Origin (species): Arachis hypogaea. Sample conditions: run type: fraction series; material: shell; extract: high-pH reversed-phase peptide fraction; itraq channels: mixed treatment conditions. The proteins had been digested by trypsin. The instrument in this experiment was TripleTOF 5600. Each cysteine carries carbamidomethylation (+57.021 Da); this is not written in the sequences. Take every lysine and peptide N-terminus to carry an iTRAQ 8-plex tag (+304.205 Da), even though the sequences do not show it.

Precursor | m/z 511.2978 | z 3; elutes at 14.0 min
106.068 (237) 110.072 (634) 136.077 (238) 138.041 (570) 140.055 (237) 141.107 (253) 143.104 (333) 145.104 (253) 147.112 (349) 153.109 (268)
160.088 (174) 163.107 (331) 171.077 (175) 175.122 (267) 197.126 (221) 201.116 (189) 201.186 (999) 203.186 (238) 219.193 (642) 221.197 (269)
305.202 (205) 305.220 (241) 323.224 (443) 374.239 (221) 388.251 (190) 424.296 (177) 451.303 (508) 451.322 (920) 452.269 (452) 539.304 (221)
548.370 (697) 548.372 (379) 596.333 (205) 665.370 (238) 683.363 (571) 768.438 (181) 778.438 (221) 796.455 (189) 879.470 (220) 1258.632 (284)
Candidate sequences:
  FSGSLTSPK	firm, 99%
PTMs: only the fixed ones; Precursor mass error: -9.9 ppm; Bonds covered: 6 of 8; Protein: Outer envelope pore protein (Ahy_A08g039182, A0A445BW01); Location: 6-14; Protein's organism: Arachis hypogaea; Observed mass: 1530.872 Da; Residues the ladder does not order: F1-S2, T6-S7
Assigned peaks:
451.322: y1
539.304: b2
548.370: y2
596.333: b3
683.363: b4
778.438: b5-18
796.455: b5